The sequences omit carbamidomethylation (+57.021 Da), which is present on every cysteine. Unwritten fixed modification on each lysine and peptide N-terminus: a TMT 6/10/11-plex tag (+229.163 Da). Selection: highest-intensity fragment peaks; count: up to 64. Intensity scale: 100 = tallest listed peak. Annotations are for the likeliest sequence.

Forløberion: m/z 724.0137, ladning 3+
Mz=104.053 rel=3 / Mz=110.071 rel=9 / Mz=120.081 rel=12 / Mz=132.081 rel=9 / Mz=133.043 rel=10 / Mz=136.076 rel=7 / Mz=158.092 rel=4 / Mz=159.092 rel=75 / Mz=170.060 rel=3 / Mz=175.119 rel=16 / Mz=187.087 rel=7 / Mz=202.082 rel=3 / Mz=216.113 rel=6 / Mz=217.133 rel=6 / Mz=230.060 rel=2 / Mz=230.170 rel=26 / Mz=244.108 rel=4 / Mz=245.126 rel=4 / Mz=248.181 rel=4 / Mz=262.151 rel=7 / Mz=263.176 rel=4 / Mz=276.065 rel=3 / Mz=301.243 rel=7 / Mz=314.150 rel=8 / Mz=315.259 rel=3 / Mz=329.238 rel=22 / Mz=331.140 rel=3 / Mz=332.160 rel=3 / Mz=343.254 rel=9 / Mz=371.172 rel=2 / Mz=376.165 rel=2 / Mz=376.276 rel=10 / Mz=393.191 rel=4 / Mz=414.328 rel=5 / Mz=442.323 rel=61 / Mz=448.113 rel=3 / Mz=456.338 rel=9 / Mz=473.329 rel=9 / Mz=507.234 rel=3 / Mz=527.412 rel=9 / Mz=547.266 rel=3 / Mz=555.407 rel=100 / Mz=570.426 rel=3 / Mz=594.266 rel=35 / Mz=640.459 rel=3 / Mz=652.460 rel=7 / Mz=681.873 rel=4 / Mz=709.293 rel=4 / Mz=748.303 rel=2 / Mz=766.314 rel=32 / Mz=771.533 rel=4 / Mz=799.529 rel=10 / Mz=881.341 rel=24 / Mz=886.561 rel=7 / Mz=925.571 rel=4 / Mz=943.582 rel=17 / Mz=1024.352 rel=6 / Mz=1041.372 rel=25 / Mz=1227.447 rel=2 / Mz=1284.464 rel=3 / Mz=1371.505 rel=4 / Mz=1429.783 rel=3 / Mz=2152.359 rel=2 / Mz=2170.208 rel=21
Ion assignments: 175.119 [y1 +R]; 262.151 [y2 +S]; 393.191 [y3 +M]; 507.234 [y4 +N]; 594.266 [y5 +S]; 709.293 [y6 +N(deam)]; 766.314 [y7 +G]; 881.341 [y8 +D]; 1041.372 [y9 +C]; 1227.447 [y10 +W]; 1284.464 [y11 +G]; 1371.505 [y12 +S]; 329.238 [b1 +V]; 442.323 [b2 +I]; 555.407 [b3 +I]; 652.460 [b4 +P]; 799.529 [b5 +F]; 886.561 [b6 +S]; 943.582 [b7 +G]; 158.092 [y1-NH3]; 245.126 [y2-NH3]; 376.165 [y3-NH3]; 748.303 [y7-H2O]; 1024.352 [y9-NH3]; 925.571 [b7-H2O]; 301.243 [a1]; 414.328 [a2]; 527.412 [a3]; 771.533 [a5]; 202.082 [internal SN]; 216.113 [internal GW-CO]; 244.108 [internal GW]; 276.065 [internal CD]; 314.150 [internal PFS-H2O]; 331.140 [internal SGW]; 332.160 [internal PFS]; 448.113 [internal CDGN(deam)]; 104.053 [imm(M)]; 120.081 [imm(F)]; 133.043 [imm(C(cam))]; 159.092 [imm(W)]; 230.170 [whole tag]
Best hit: VIIPFSGWCDGN(deam)SNMSR
Estimated confidence: 99%
Modifications: deamidation on N12; Molecular formula: C91[13C]4H145N24[15N]O29S2; Precursor mass error: +0.3 ppm; Backbone bonds with an ion: 16 of 16; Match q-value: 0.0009; Protein match: Plakophilin-1 (PKP1, Q13835); Protein's organism: Homo sapiens; Observed mass: 2169.019 Da; Residues whose order the peaks leave open: none

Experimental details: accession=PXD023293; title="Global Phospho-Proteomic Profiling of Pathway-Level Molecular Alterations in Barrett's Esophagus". This sample is of Homo sapiens origin. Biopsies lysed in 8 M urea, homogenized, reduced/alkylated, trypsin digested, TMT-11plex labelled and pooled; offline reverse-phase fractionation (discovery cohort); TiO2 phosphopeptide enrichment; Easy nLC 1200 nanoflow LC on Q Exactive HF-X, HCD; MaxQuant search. Experimental condition: material: esophageal biopsy; multiplexed: Barrett's esophagus, paired adjacent normal and non-Barrett's control biopsies. Cleavage enzyme: trypsin. Note that the instrument was Q Exactive HF-X. Peaks come from MaxQuant's processed lists, in which most multiply charged fragments are given as 1+.